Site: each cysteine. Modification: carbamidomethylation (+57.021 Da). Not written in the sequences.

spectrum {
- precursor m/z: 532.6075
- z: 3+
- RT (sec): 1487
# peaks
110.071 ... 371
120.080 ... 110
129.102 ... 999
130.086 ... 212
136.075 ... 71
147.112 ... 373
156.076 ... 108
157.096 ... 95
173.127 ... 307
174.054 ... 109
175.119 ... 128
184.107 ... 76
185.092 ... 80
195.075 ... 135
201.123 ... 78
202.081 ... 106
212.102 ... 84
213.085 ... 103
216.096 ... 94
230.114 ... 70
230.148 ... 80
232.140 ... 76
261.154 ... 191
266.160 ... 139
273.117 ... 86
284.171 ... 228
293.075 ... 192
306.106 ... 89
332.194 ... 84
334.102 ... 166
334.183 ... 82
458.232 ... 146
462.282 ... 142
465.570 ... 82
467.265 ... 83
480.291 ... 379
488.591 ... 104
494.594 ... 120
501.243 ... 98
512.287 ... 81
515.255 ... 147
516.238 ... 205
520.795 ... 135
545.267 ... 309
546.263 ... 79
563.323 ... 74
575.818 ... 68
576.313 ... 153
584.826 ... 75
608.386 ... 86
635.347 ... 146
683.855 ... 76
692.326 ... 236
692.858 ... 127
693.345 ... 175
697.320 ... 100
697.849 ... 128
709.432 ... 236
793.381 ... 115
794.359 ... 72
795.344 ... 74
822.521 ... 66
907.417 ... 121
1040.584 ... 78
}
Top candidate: NPDTQW[Dioxidation]ITKPVHK
Estimated confidence: 90%
PTMs: dioxidation on W6 | Theoretical neutral mass: 1594.8104 Da | Precursor error: -6.1 ppm | Cleavages seen: 11 of 12 | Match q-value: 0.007 | Source protein: Large ribosomal subunit protein eL15 (RPL15, P61313) | Protein's organism: Homo sapiens | Observed mass: 1594.801 Da
Identified fragments: 110.07 -> imm(H) | 129.10 -> y1-H2O | 130.09 -> y1-NH3 | 147.11 -> y1 | 184.11 -> a2 | 195.08 -> b2-NH3 | 212.10 -> b2 | 266.16 -> y2-H2O | 284.17 -> y2 | 334.18 -> int PVH | 462.28 -> y4-H2O | 480.29 -> y4 | 494.59 -> y12+++ | 512.29 -> y8-NH3++ | 520.80 -> y8++ | 575.82 -> y9-H2O++ | 576.31 -> y9-NH3++ | 584.83 -> y9++ | 608.39 -> y5 | 635.35 -> y10++ | 683.86 -> y11-H2O++ | 692.86 -> y11++ | 709.43 -> y6 | 822.52 -> y7 | 1040.58 -> y8

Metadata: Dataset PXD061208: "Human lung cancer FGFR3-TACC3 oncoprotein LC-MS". The sample under study is from Homo sapiens. The sample: strain: A549; material: cell lysate immunoprecipitate; genotype: FGFR3 overexpression; extract: anti-FLAG immunoprecipitation. The digest was prepared with trypsin. MS instrument: Orbitrap Exploris 480 | fragmentation: HCD.